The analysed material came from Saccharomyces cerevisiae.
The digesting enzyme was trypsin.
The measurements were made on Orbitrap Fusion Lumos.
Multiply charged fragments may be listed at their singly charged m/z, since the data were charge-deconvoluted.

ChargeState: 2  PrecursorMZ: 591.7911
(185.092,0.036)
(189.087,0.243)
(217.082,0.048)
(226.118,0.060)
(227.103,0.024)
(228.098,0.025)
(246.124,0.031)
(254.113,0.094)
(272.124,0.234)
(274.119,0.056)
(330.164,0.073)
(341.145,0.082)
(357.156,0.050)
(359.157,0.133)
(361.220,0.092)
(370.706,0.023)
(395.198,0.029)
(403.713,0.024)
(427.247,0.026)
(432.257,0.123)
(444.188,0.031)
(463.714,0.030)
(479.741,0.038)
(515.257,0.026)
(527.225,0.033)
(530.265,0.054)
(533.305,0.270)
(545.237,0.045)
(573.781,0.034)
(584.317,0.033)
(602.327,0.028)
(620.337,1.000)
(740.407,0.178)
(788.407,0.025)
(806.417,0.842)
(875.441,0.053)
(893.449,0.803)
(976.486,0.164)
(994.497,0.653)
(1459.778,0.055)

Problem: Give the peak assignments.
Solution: 620.337 -> y6 | 806.417 -> y7 | 893.449 -> y8 | 994.497 -> y9 | 533.305 -> y5 | 189.087 -> b2 | 272.124 -> b3-H2O | 976.486 -> y9-H2O | 359.157 -> b4-H2O | 432.257 -> y4 | 361.220 -> y3 | 274.119 -> internal SW | 875.441 -> y8-H2O | 545.237 -> b5-H2O | 246.124 -> internal SW-CO | 395.198 -> y7-NH3++ | 602.327 -> y6-H2O | 788.407 -> y7-H2O | 403.713 -> y7++

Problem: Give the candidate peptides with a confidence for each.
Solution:
  STTSWSTASVR, probability 99%

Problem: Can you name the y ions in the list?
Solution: y3, y4, y5, y6, y7, y8 and y9.

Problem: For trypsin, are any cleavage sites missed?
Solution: No.

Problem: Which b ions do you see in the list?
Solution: b2.